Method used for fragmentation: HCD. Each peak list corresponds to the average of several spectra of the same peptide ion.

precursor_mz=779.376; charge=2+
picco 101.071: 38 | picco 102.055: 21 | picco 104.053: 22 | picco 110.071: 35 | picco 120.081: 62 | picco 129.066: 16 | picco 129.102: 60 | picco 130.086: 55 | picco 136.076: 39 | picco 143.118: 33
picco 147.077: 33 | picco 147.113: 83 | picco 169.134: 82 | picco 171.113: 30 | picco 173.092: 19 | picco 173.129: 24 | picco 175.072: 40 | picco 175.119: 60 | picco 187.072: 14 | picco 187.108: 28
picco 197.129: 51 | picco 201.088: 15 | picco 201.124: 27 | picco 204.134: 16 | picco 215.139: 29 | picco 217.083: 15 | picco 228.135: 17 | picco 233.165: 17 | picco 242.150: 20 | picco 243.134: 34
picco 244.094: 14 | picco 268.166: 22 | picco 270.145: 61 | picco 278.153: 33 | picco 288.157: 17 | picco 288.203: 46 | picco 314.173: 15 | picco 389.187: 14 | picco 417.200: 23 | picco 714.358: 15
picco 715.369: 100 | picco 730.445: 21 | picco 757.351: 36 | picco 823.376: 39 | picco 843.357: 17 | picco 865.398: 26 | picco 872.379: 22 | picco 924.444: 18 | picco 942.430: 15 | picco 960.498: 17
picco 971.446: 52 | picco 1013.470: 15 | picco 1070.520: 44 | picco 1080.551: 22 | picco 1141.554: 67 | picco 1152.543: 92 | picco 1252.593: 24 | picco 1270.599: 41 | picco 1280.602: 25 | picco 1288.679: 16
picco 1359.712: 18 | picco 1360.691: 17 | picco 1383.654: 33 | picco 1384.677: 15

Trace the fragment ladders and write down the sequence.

From precursor m/z 779.376 and charge 2+, the neutral mass comes to 1556.737 Da.

y ladder, starting at 19.018 for water plus a proton, read from the C-terminus:
y1 147.113: +128.095 = K
y2 278.153: +131.040 = M
y ion 872.379: +594.226 = unidentified residues
y ion 971.446: +99.067 = V
y ion 1070.520: +99.074 = V
y ion 1141.554: +71.034 = A
y ion 1270.599: +129.045 = E
From: last y ion; to: whole peptide (MH+); difference: 287.15 = tentatively M + R, or T + W, order unknown

In the b series, reading runs from the N-terminus and begins at a proton (1.007):
b2 175.072: +174.065 = tentatively A + C, or S + S, order unknown
b3 288.157: +113.085 = L/I
b4 417.200: +129.043 = E
b ion 823.376: +406.176 = unidentified residues
b ion 1152.543: +329.167 = unidentified residues
b ion 1280.602: +128.059 = Q
From the last b ion to the whole peptide (MH+ - H2O): 259.13 = tentatively K + M, order unknown

The complement of y 872.379 lies 137.00 from b 823.376: D(+21.98)

These steps get as far as <gap 174.065>LEAVVD(na)<gap 329.167>QMK, leaving the gaps open. Read L as L or I.

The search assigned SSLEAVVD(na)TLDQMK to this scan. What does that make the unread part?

SS accounts for the 174.065 gap (calc. 174.064).
TLD accounts for the 329.167 gap (calc. 329.159).
The whole peptide comes to 1556.737 Da, against 1556.737 measured.

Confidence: 99%
Marked peaks:
mz,ion
101.071,imm(Q)
102.055,imm(E)
104.053,imm(M)
129.102,y1-H2O
130.086,y1-NH3
143.118,int AV-CO
147.077,a2
147.113,y1
171.113,int AV
173.092,int EA-CO
173.129,int SL-CO
175.072,b2
197.129,int TL-H2O
201.088,int EA
201.124,int SL
215.139,int TL
243.134,int LE
244.094,int DQ
270.145,b3-H2O
278.153,y2
288.157,b3
314.173,int LEA
389.187,y3-NH3
417.200,b4
823.376,b8
872.379,y7
924.444,b9
971.446,y8
1070.520,y9
1141.554,y10
1152.543,b11
1252.593,y11-H2O
1270.599,y11
1280.602,b12